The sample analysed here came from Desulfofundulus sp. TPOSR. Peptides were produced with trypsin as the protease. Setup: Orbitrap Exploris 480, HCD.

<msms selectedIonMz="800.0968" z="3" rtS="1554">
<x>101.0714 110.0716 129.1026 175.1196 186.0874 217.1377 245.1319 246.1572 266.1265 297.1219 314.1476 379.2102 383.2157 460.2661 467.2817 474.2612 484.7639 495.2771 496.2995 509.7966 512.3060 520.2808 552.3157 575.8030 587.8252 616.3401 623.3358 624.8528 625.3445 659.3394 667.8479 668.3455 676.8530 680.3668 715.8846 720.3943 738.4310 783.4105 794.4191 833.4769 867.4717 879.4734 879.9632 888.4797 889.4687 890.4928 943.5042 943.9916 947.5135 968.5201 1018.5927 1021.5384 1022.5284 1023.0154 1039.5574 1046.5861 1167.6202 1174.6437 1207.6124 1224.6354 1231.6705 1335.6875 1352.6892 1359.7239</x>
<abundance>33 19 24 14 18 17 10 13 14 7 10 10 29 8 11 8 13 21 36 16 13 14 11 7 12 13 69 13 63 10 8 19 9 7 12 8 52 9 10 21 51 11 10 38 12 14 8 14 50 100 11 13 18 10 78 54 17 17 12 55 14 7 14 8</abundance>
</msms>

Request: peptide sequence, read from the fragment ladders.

The neutral mass calculated from the precursor m/z 800.0968 and charge 3+ is 2397.269 Da.

Here is the y series, read from the C-terminus and starting from water plus a proton (19.018):
y1 175.1196: +156.1018 = R
y2 246.1572: +71.0376 = A
y3 383.2157: +137.0585 = H
y4 496.2995: +113.0838 = L/I
y5 625.3445: +129.0450 = E
y6 738.4310: +113.0865 = L/I
y7 867.4717: +129.0407 = E
y8 968.5201: +101.0484 = T
y9 1039.5574: +71.0373 = A
y10 1167.6202: +128.0628 = Q
y11 1224.6354: +57.0152 = G
y12 1352.6892: +128.0538 = Q
Whole peptide (MH+) minus the last y ion: 1045.59 = an unread stretch

b ions, from the N-terminus, starting at a proton (1.007):
b2 245.1319: +244.1246 = perhaps F + P, or L/I + M (order unknown)
b4 495.2771: +250.1452 = perhaps H + L/I (order unknown)
b5 623.3358: +128.0587 = Q
b6 720.3943: +97.0585 = P
b7 833.4769: +113.0826 = L/I
b8 890.4928: +57.0159 = G
b9 947.5135: +57.0207 = G
b10 1046.5861: +99.0726 = V
b11 1174.6437: +128.0576 = Q
b12 1231.6705: +57.0268 = G
b13 1359.7239: +128.0534 = Q

Putting the steps together: <244.1246><250.1452>QPLGGVQGQATELELHAR. This is not a full sequence. L stands for leucine or isoleucine, which have the same mass.

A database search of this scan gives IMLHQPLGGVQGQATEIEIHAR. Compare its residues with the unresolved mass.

IM weighs 244.125, for the gap of 244.1246.
LH weighs 250.143, for the gap of 250.1452.
Peptide mass: 2397.259 Da (calculated).

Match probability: 0.99
Marked peaks:
- 101.0714: imm Q
- 110.0716: imm H
- 175.1196: y1
- 186.0874: int QG
- 217.1377: a2
- 245.1319: b2
- 246.1572: y2
- 266.1265: int HQ
- 314.1476: int QGQ
- 379.2102: int LHQ
- 383.2157: y3
- 467.2817: a4
- 474.2612: b9^2
- 484.7639: y8^2
- 495.2771: b4
- 496.2995: y4
- 520.2808: y9^2
- 552.3157: int PLGGVQ
- 575.8030: y10-NH3^2
- 587.8252: b11^2
- 616.3401: b12^2
- 623.3358: b5
- 625.3445: y5
- 667.8479: y12-H2O^2
- 668.3455: y12-NH3^2
- 676.8530: y12^2
- 680.3668: b13^2
- 715.8846: b14^2
- 720.3943: b6
- 738.4310: y6
- 783.4105: y15^2
- 794.4191: precursor-NH3^3
- 833.4769: b7
- 867.4717: y7
- 879.4734: y17-H2O^2
- 879.9632: y17-NH3^2
- 888.4797: y17^2
- 890.4928: b8
- 943.5042: y18-H2O^2
- 943.9916: y18-NH3^2
- 947.5135: b9
- 968.5201: y8
- 1018.5927: a10
- 1021.5384: y9-H2O
- 1022.5284: y9-NH3
- 1039.5574: y9
- 1046.5861: b10
- 1167.6202: y10
- 1174.6437: b11
- 1207.6124: y11-NH3
- 1224.6354: y11
- 1231.6705: b12
- 1335.6875: y12-NH3
- 1352.6892: y12
- 1359.7239: b13